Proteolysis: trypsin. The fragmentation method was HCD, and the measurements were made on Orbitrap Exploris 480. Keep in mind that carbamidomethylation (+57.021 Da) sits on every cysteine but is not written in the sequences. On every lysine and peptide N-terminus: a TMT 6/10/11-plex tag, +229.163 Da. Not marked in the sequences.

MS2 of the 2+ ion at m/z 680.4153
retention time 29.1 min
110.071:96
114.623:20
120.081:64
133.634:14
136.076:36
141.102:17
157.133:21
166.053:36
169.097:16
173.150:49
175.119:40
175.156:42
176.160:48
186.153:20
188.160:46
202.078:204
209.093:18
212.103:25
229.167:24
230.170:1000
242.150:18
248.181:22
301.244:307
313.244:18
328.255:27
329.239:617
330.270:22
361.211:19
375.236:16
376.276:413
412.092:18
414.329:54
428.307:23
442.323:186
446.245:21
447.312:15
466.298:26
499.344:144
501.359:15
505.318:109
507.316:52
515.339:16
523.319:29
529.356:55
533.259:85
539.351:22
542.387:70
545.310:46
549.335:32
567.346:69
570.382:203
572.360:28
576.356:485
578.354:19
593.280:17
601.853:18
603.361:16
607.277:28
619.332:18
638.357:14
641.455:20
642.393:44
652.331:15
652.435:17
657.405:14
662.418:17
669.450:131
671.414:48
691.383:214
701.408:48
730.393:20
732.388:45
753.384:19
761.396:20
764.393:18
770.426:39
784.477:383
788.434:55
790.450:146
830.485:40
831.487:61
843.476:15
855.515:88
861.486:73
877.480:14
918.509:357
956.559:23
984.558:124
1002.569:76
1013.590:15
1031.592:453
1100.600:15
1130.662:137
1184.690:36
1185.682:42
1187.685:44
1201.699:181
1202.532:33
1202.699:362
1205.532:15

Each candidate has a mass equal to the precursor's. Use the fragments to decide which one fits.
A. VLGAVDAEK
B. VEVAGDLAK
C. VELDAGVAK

Pick A, VLGAVDAEK.

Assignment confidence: very high
Peak assignments:
intact tag: 230.170
int. LGA: 242.150
a1: 301.244
b1: 329.239
y1: 376.276
a2: 414.329
b2: 442.323
b3: 499.344
y2: 505.318
a4: 542.387
b4: 570.382
y3: 576.356
a5: 641.455
b5: 669.450
prec-18^2+: 671.414
y4: 691.383
b6: 784.477
y5: 790.450
y6-18: 843.476
b7: 855.515
y6: 861.486
y7: 918.509
a8: 956.559
b8: 984.558
y8-18: 1013.590
y8: 1031.592